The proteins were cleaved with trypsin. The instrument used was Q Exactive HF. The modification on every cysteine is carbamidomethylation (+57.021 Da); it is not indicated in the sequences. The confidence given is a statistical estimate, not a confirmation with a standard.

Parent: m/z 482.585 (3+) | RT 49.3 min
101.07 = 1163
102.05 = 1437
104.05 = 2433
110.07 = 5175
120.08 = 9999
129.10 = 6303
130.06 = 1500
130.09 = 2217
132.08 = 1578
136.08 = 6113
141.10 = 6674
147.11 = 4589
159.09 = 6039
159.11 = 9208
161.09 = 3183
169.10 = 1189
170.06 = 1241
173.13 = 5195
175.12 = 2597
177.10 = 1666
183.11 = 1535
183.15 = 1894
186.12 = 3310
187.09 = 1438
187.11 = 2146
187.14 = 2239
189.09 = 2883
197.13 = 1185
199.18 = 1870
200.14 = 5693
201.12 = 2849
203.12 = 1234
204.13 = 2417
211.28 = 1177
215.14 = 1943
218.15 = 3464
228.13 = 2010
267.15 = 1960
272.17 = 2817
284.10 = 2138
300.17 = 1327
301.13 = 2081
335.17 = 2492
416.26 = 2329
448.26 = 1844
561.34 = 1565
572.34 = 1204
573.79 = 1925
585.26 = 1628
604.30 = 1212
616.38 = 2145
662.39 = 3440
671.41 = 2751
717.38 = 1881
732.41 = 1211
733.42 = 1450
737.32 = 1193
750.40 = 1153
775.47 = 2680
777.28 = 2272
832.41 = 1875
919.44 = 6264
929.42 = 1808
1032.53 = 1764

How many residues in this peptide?
12 residues in total.

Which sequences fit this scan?
IWNLSDIDRDAK
Assignment confidence: firm

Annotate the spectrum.
129.10 (y(1)-H2O+), 130.09 (y(1)-NH3+), 147.11 (y(1)+), 159.09 (imm(W)), 200.14 (y(2)-H2O+), 201.12 (y(2)-NH3+), 218.15 (y(2)+), 272.17 (a(2)+), 300.17 (b(2)+), 573.79 (y(10)++), 604.30 (y(5)+), 717.38 (y(6)+), 832.41 (y(7)+), 919.44 (y(8)+), 1032.53 (y(9)+)
Probable co-eluting peptide: TSLTILMGK/2 at m/z 482.28, with 189.09 (b(2)+), 204.13 (y(2)+), 335.17 (y(3)+), 448.26 (y(4)+), 561.34 (y(5)+), 662.39 (y(6)+), 775.47 (y(7)+)